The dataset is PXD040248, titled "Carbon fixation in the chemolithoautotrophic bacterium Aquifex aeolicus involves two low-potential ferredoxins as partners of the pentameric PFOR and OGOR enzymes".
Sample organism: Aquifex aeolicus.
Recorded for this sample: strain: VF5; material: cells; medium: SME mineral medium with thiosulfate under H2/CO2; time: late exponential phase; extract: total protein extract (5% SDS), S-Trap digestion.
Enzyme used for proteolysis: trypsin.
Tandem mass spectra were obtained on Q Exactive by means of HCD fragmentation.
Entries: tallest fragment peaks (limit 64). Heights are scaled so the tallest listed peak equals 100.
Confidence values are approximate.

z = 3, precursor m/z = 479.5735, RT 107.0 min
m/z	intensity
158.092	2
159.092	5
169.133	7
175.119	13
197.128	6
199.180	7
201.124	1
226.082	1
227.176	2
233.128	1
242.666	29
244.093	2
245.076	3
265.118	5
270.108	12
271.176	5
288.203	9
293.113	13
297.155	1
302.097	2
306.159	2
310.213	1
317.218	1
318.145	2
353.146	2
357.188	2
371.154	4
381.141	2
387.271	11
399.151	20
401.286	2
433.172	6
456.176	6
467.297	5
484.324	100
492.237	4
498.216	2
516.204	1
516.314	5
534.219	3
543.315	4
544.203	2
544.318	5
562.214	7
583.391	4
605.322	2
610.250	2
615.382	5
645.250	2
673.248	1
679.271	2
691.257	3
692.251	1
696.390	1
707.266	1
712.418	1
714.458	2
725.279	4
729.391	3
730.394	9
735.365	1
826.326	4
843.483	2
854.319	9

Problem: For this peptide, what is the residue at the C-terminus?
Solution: Arginine [R].

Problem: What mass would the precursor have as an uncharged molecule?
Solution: 1435.699 Da, obtained as 3 × (m/z − 1.00728).

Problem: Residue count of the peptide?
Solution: Residue count: 12.

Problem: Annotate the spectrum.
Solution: 158.09 (y1-17), 169.13 (internal-VP-28), 175.12 (y1), 197.13 (internal-VP), 242.67 (y4^2+), 245.08 (internal-DE), 265.12 (a2), 270.11 (internal-PGD), 271.18 (y2-17), 288.20 (y2), 293.11 (b2), 302.10 (internal-GDE), 310.21 (internal-PVI), 318.15 (internal-YPG), 387.27 (y3), 399.15 (internal-PGDE), 433.17 (internal-YPGD), 456.18 (b3), 467.30 (y4-17), 484.32 (y4), 498.22 (internal-PGDEV), 583.39 (y5), 610.25 (b5), 707.27 (b6-18), 725.28 (b6), 826.33 (a7), 854.32 (b7)

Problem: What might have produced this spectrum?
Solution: YEYPGDEVPVIR (prob. 0.99)

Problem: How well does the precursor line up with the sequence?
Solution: We calculate m/z 479.5734, so the error is +0.2 ppm.